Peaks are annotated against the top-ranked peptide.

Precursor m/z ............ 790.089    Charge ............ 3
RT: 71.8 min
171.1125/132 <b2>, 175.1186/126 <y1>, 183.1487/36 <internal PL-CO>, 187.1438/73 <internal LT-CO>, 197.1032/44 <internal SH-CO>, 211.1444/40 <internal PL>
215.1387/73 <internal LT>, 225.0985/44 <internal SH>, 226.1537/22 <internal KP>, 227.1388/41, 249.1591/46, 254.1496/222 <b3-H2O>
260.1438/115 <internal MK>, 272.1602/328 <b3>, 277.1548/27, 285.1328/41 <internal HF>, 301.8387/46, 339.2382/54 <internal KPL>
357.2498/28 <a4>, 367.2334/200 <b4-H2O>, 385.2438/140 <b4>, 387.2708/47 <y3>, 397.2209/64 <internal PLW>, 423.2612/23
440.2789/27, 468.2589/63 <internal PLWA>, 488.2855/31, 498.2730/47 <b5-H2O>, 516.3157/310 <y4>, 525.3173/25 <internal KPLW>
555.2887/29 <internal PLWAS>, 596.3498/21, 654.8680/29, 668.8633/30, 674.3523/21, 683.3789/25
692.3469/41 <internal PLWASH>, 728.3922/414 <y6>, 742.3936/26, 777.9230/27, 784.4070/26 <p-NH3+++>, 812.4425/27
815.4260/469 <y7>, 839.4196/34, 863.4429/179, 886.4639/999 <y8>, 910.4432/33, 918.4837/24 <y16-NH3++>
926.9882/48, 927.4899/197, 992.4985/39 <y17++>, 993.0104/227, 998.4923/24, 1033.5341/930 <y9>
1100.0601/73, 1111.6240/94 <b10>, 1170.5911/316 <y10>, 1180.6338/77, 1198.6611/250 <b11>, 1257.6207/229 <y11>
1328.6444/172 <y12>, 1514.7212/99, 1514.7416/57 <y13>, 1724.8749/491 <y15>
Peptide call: GLTLMKPLWASHFASPDELVR
Certainty: very high, 99%
Alternative assignments: n/a
Modifications: none | Theoretical neutral mass: 2367.2409 Da | Intensity explained: 83% | Bond coverage: 15 of 20 | From protein: Glutaminase A (SMACR_02525, A0A8S8ZQD4) | Organism: Sordaria macrospora | Measured neutral mass: 2367.245 Da | Residues whose order the peaks leave open: G1-L2, M5-K6, P7-L8, P16-D17, L19-V20

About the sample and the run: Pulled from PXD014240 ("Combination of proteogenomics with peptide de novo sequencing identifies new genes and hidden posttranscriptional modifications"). The origin of the sample is Sordaria macrospora. Conditions of this sample: strain: R19027 (wild type); genotype: wild type; genome: PRJNA391581; material: mycelium; time: 7 days; medium: BMM liquid medium; method: trypsin digestion, pH 8. Peptides were produced with trypsin as the protease.